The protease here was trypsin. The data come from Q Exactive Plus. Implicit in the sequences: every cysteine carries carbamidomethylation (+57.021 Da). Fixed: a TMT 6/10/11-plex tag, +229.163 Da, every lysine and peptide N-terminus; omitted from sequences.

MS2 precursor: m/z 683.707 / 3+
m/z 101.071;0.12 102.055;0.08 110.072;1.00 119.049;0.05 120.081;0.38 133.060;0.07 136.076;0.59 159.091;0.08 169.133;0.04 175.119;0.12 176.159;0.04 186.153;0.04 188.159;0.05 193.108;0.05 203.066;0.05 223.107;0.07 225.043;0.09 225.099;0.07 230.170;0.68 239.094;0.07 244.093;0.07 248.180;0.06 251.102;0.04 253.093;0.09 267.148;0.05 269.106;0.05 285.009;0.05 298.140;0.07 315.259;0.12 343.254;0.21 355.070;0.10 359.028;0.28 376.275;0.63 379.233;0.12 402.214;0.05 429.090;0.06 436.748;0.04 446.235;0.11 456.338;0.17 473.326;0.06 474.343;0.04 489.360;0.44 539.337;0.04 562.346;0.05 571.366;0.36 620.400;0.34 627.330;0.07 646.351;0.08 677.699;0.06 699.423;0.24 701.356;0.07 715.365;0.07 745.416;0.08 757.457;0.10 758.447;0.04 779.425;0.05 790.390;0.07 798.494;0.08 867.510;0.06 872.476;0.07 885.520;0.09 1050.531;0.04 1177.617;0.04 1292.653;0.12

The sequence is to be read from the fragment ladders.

From precursor m/z 683.707 and charge 3+, the neutral mass comes to 2048.099 Da.

y series read C-terminus first; origin at water plus a proton (19.018):
y1 376.275: +357.257 = K(+229.16)
y2 489.360: +113.085 = L/I
y3 620.400: +131.040 = M
y4 757.457: +137.057 = H
y5 872.476: +115.019 = D
Difference between MH+ and the last y ion: 1176.63 = an open gap

b fragments, read from the N-terminus, starting with one proton (1.007):
b1 343.254: +342.247 = L/I with the terminal +229.16
b2 456.338: +113.084 = L/I
b3 571.366: +115.028 = a gap consistent with D
b4 699.423: +128.057 = Q
b5 798.494: +99.071 = V
b6 885.520: +87.026 = S
b8 1177.617: +292.097 = maybe E + Y; order not shown
b9 1292.653: +115.036 = D

Partial sequence: LL[115.028]QVS[292.097]DHMLK. Leu and Ile weigh the same, so both are written L.

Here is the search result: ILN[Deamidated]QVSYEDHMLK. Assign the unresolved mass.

The gap of 115.028 is N[Deamidated], calculated 115.027.
The gap of 292.097 is YE, calculated 292.106.
Total: 2048.102 Da calculated, 2048.099 Da from the precursor.

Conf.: 99%
Ions assigned:
  101.071 imm Q
  102.055 imm E
  110.072 imm H
  136.076 imm Y
  223.107 SY-CO internal
  225.099 DH-CO internal
  230.170 cleaved tag
  244.093 N[Deamidated]Q internal
  251.102 SY internal
  253.093 DH internal
  269.106 HM internal
  315.259 a1
  343.254 b1
  376.275 y1
  379.233 y4^2
  436.748 y5^2
  456.338 b2
  489.360 y2
  571.366 b3
  620.400 y3
  677.699 precursor-H2O^3
  699.423 b4
  715.365 b10^2
  757.457 y4
  798.494 b5
  867.510 b6-H2O
  872.476 y5
  885.520 b6
  1177.617 b8
  1292.653 b9